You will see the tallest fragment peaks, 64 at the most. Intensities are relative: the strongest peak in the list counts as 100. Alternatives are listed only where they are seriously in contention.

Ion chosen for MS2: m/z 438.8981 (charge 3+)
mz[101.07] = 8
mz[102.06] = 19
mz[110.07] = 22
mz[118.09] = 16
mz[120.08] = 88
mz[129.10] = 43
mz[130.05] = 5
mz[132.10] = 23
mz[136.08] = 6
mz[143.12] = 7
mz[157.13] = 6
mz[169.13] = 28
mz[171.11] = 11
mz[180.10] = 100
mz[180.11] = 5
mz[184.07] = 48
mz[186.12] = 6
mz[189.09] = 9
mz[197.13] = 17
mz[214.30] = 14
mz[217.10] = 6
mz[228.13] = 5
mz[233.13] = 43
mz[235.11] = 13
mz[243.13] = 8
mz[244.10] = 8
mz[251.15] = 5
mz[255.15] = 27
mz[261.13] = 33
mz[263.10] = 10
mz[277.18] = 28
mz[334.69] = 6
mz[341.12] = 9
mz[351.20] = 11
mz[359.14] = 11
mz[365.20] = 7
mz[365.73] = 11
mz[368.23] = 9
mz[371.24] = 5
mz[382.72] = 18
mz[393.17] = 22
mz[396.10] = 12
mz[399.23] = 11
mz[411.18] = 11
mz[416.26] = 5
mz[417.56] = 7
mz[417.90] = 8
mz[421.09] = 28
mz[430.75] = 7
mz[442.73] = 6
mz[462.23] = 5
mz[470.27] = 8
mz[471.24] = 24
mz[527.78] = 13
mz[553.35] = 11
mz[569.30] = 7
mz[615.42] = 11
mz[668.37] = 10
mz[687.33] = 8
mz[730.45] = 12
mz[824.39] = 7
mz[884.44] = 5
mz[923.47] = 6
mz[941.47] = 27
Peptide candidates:
  IM(ox)IGSEDGKIHV (confident, 99%)
Monoisotopic mass: 1313.6649 Da; Intensity explained: 33%; Bonds covered: 8 of 11; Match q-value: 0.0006; Species: Homo sapiens; Residues whose order the peaks leave open: I1-M2, S5-E6, G8-K9
Ion assignments:
102.06 E immonium
110.07 H immonium
118.09 y(1)
197.13 b(2)-CH4SO
233.13 a(2)
255.15 y(2)
261.13 b(2)
277.18 y(5)(2+)
334.69 y(6)(2+)
368.23 y(3)
417.56 parent-CH4SO(3+)
417.90 parent-CH4SO(3+)+i
442.73 y(8)(2+)
462.23 y(9)-H2O(2+)
471.24 y(9)(2+)
527.78 y(10)(2+)
553.35 y(5)
668.37 y(6)
884.44 y(8)
923.47 y(9)-H2O
941.47 y(9)

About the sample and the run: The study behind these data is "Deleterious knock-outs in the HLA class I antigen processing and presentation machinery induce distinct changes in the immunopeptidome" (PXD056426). The sample was taken from Homo sapiens. Recorded for this sample: strain: HAP1; material: cultured cells; extract: HLA class I immunopeptides (W6/32 immunoprecipitation). A protease was not used on the sample before the peptides were measured. Instrument and fragmentation method: Q Exactive HF, HCD.